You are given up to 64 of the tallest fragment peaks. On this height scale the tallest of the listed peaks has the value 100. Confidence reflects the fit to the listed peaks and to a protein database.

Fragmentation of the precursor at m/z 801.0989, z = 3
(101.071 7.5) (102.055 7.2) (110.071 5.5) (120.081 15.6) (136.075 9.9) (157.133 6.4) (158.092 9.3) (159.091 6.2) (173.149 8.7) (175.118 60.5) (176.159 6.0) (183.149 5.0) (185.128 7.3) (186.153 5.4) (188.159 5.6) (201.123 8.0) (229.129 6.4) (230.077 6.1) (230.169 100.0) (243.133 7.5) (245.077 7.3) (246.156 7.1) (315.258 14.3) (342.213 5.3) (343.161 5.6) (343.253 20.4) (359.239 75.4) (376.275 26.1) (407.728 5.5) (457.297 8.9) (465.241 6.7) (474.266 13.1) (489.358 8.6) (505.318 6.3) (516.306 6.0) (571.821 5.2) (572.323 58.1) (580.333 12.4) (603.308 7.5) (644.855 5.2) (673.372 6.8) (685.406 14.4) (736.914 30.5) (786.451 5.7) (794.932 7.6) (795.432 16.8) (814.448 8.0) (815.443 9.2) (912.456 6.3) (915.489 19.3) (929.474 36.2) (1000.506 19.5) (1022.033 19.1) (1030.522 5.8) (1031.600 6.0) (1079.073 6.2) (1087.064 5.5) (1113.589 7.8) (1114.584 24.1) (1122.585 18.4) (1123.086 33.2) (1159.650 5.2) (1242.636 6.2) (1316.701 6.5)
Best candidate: (tmt)-LNDLEDALQ(deam)QAK(tmt)EDLAR [98%]
Error: -6.4 ppm | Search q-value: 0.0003 | Protein: Keratin, type II cytoskeletal 1 (KRT1, P04264) | Location: 444-460 | Neutral mass: 2400.275 Da | Order taken from the database: A11-K12
Fragment ions:
175.118 y1
246.156 y2
359.239 y3
474.266 y4
603.308 y5
1031.600 y7
516.306 y7^2+
1159.650 y8
580.333 y8^2+
644.855 y9^2+
736.914 y11^2+
915.489 y14^2+
343.253 b1
457.297 b2
572.323 b3
685.406 b4
814.448 b5
929.474 b6
1000.506 b7
1113.589 b8
1242.636 b9
1022.033 b14^2+
158.092 y1-NH3
229.129 y2-NH3
342.213 y3-NH3
571.821 y8-NH3^2+
912.456 b6-NH3
315.258 a1
786.451 a5
795.432 parent-NH3^3+
157.133 AL-CO internal
185.128 AL internal
230.077 ND internal
243.133 LE internal
245.077 ED internal
343.161 NDL internal
673.372 AK(tmt)ED internal
101.071 Q immonium
102.055 E immonium
230.169 cleaved tag

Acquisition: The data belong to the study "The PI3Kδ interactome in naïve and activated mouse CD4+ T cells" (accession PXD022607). Sample species: Mus musculus. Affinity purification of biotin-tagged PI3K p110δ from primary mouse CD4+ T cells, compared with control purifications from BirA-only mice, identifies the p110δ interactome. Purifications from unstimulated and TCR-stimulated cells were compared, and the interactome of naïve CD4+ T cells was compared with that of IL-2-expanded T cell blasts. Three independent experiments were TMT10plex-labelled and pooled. Recorded for this sample: material: CD4+ T cell blasts; extract: streptavidin affinity purification; mixed: p110δ-AviTag vs control pull-down, unstimulated vs TCR-stimulated. Protease used: trypsin. Tandem mass spectra were obtained on Q Exactive Plus by means of HCD fragmentation.